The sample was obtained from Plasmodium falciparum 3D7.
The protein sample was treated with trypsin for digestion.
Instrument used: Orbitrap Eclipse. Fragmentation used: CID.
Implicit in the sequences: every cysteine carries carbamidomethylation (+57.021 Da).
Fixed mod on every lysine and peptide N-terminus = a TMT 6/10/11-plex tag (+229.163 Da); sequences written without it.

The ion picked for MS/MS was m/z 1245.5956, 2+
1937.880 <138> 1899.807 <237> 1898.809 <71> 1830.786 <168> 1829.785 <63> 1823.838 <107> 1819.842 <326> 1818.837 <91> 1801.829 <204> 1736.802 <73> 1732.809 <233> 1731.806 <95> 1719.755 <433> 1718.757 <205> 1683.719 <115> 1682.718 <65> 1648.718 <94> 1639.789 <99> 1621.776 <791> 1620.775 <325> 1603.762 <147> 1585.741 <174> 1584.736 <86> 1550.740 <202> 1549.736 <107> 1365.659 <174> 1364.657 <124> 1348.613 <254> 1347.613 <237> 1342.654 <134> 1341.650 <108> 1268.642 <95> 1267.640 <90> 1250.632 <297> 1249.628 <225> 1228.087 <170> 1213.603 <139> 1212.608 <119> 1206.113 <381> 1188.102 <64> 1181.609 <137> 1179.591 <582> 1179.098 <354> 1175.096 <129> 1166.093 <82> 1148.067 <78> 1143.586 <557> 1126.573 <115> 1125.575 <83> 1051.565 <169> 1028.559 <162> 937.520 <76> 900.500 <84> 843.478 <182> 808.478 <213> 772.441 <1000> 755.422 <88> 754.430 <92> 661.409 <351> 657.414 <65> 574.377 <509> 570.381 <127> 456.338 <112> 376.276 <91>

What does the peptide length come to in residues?
18 residues.

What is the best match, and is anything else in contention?
LLNSDAGQDS(+79.97)ENEFSPTK (firm)

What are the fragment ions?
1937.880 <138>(unassigned) 1899.807 <237>(unassigned) 1898.809 <71>(b15-H2O) 1830.786 <168>(unassigned) 1829.785 <63>(b14) 1823.838 <107>(unassigned) 1819.842 <326>(unassigned) 1818.837 <91>(b15-H3PO4) 1801.829 <204>(unassigned) 1736.802 <73>(unassigned) 1732.809 <233>(unassigned) 1731.806 <95>(b14-H3PO4) 1719.755 <433>(unassigned) 1718.757 <205>(y13) 1683.719 <115>(b13 iso1) 1682.718 <65>(b13) 1648.718 <94>(unassigned) 1639.789 <99>(unassigned) 1621.776 <791>(unassigned) 1620.775 <325>(y13-H3PO4) 1603.762 <147>(unassigned) 1585.741 <174>(unassigned) 1584.736 <86>(b13-H3PO4) 1550.740 <202>(unassigned) 1549.736 <107>(y12-H3PO4) 1365.659 <174>(y10-H3PO4 iso1) 1364.657 <124>(y10-H3PO4) 1348.613 <254>(y9 iso1) 1347.613 <237>(y9) 1342.654 <134>(b11-H3PO4 iso1) 1341.650 <108>(b11-H3PO4) 1268.642 <95>(unassigned) 1267.640 <90>(unassigned) 1250.632 <297>(y9-H3PO4 iso1) 1249.628 <225>(y9-H3PO4) 1228.087 <170>(unassigned) 1213.603 <139>(b10-H3PO4 iso1) 1212.608 <119>(b10-H3PO4) 1206.113 <381>(unassigned) 1188.102 <64>(unassigned) 1181.609 <137>(unassigned) 1179.591 <582>(unassigned) 1179.098 <354>(unassigned) 1175.096 <129>(unassigned) 1166.093 <82>(unassigned) 1148.067 <78>(unassigned) 1143.586 <557>(b9) 1126.573 <115>(b9-H2O iso1) 1125.575 <83>(b9-H2O) 1051.565 <169>(y7) 1028.559 <162>(b8) 937.520 <76>(y6) 900.500 <84>(b7) 843.478 <182>(b6) 808.478 <213>(y5) 772.441 <1000>(b5) 755.422 <88>(unassigned) 754.430 <92>(b5-H2O) 661.409 <351>(y4) 657.414 <65>(b4) 574.377 <509>(y3) 570.381 <127>(b3) 456.338 <112>(b2) 376.276 <91>(y1)

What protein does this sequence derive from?
AP2 domain transcription factor AP2-I (PF3D7_1007700, Q8IJW6), residues 904 to 921.

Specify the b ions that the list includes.
b2, b3, b4, b5, b6, b7, b8, b9, b13 and b14.